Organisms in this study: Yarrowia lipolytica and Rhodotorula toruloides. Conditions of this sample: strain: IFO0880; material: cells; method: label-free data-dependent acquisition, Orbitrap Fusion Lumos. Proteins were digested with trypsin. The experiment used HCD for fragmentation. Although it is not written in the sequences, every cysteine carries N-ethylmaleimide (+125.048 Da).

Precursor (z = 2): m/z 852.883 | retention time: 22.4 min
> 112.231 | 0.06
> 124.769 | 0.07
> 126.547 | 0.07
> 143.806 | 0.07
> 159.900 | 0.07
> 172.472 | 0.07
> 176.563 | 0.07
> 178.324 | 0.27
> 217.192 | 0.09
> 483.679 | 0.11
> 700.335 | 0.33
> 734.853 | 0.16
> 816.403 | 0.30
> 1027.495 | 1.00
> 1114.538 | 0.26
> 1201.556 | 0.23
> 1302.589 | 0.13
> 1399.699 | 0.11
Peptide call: MSSPTSSPNPNSANASR, 0.90
Mods: none
Elemental formula: C66H109N23O28S
Calculated mass: 1703.7533 Da
Share of listed intensity explained: 70%
Bond coverage: 6 of 16
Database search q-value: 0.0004
Measured neutral mass: 1703.751 Da
Order not fixed by the main ion series: M1-S3, P8-N9, P10-R17
Annotation:
m/z 1027.495: y10
m/z 700.335: y14²⁺
m/z 816.403: y8
m/z 1114.538: y11
m/z 1201.556: y12
m/z 734.853: y15-H2O²⁺
m/z 1302.589: y13